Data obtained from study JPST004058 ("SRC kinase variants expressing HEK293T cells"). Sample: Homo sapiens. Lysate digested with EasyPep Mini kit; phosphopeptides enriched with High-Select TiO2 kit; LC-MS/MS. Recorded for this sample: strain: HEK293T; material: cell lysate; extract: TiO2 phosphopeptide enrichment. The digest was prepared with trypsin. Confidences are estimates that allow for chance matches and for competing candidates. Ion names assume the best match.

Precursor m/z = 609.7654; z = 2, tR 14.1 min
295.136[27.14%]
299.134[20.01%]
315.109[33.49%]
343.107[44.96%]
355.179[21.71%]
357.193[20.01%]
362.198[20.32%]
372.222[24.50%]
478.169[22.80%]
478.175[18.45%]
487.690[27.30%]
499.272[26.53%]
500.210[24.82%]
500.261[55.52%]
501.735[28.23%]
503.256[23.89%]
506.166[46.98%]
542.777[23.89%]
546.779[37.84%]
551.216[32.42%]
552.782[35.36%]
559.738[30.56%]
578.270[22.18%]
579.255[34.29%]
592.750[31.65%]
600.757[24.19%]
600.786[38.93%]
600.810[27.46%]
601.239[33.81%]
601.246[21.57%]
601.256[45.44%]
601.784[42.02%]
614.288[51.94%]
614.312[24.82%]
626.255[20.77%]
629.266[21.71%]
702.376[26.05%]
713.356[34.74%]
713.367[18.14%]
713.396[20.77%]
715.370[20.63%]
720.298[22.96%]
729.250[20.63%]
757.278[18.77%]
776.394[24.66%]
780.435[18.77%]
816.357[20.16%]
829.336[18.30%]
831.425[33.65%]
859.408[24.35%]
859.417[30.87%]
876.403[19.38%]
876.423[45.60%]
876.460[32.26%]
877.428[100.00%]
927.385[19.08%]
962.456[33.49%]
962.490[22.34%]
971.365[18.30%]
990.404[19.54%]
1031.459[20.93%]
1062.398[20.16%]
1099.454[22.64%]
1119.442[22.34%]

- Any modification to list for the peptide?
  Yes. To be listed: phosphorylation on Y2.

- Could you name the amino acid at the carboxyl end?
  Residue: lysine (K).

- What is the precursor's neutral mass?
  The calculation (m/z − 1.00728) × 2 returns 1217.516 Da.

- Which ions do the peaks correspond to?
  362.198 = y3 | 499.272 = y4 | 614.288 = y5 | 713.356 = y6 | 876.423 = y7 | 1119.442 = y8 | 343.107 = b2 | 506.166 = b3 | 971.365 = b7 | 299.134 = y5-NH3^2 | 859.408 = y7-NH3 | 551.216 = y8-H2O^2 | 315.109 = a2 | 478.175 = a3 | 600.757 = p-H2O^2 | 601.246 = p-NH3^2

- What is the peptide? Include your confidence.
  VY[Phospho]YVDHNTK, probability 0.99